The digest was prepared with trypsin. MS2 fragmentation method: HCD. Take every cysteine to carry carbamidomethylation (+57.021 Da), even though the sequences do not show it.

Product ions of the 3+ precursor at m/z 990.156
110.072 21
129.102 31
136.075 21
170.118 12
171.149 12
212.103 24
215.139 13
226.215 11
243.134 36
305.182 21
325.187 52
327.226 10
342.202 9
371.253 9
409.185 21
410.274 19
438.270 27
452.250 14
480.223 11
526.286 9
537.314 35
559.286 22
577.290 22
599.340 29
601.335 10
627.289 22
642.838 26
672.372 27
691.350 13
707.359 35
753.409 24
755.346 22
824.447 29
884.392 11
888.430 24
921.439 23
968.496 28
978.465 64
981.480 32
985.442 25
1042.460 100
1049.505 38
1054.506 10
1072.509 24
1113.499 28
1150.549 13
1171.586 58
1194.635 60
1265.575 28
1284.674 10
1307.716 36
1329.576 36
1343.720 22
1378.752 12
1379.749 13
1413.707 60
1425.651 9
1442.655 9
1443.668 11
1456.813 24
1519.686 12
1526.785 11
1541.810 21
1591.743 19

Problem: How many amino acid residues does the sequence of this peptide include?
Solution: Number of residues: 27.

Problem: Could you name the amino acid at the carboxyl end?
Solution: Arginine, symbol R.

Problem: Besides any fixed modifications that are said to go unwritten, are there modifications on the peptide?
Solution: Yes, the peptide carries oxidation on M26.

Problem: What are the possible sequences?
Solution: KEIEVDSSPSVLEILDTAGTEQFASM(+15.99)R
Reliability: almost certain, 99%

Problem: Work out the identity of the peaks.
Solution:
* 1042.460 = y9
* 978.465 = y9-CH4SO
* 1413.707 = b13
* 1171.586 = b11
* 1049.505 = y10-CH4SO
* 1329.576 = y12
* 707.359 = b13 2+
* 599.340 = b5
* 1265.575 = y12-CH4SO
* 1113.499 = y10
* 642.838 = b12 2+
* 985.442 = y8
* 1072.509 = b10
* 888.430 = b8
* 921.439 = y8-CH4SO
* 627.289 = y5
* 755.346 = y6
* 577.290 = b11-H2O 2+
* 409.185 = y3
* 691.350 = y6-CH4SO
* 1150.549 = y11-CH4SO
* 884.392 = y7
* 1526.785 = b14
* 480.223 = y4
* 1443.668 = y13 iso1
* 1054.506 = b10-H2O
* 1284.674 = b12
* 1442.655 = y13
* 526.286 = internal PSVLE
* 342.202 = internal IEV

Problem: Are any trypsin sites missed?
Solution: 1, namely after K1.

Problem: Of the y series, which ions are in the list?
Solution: y3, y4, y5, y6, y7, y8, y9, y10, y12 and y13.

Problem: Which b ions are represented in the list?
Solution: b5, b8, b10, b11, b12, b13 and b14.

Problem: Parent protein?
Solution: Ras-related protein Rap-2a (Rap2a, Q80ZJ1), residues 42 to 68 (other genes whose proteins hold it: 2).